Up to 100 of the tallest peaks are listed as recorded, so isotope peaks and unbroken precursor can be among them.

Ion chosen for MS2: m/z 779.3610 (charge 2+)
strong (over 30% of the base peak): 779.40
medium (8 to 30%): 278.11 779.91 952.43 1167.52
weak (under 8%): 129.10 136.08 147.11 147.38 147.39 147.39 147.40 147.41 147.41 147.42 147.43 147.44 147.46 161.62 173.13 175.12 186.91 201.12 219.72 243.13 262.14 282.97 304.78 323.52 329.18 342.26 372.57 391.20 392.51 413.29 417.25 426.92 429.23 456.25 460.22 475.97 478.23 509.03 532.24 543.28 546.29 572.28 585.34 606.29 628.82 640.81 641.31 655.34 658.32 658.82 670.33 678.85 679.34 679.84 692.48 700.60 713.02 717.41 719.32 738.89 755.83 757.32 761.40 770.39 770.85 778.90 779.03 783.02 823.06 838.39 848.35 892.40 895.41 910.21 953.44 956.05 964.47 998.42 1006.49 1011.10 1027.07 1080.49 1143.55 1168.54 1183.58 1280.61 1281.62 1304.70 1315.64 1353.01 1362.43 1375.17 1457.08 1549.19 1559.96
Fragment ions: 278.11 -> b2; 1167.52 -> y10; 952.43 -> y8; 1080.49 -> y9; 391.20 -> b3; 1280.61 -> y11; 136.08 -> imm(Y); 770.85 -> precursor-17^2; 1168.54 -> y10 13C; 640.81 -> y11^2; 953.44 -> y8 13C; 606.29 -> b5; 478.23 -> b4; 460.22 -> b4-18; 895.41 -> y7; 546.29 -> y4; 838.39 -> y6; 417.25 -> y3; 641.31 -> y11^2 13C; 532.24 -> y9-17^2; 1281.62 -> y11 13C; 175.12 -> y1; 329.18 -> int LSQ
Putative peptide: YNLSQGGYEELER - 0.99
Elemental formula: C67H100N18O25; Monoisotopic mass: 1556.7107 Da; Error: -2.1 ppm; Matched intensity: 24%; Order taken from the database: Y1-N2, Y8-E9, L11-E12

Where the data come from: Sample conditions: run type: standard. Fragmentation was done with HCD. The peptides are synthetic standards.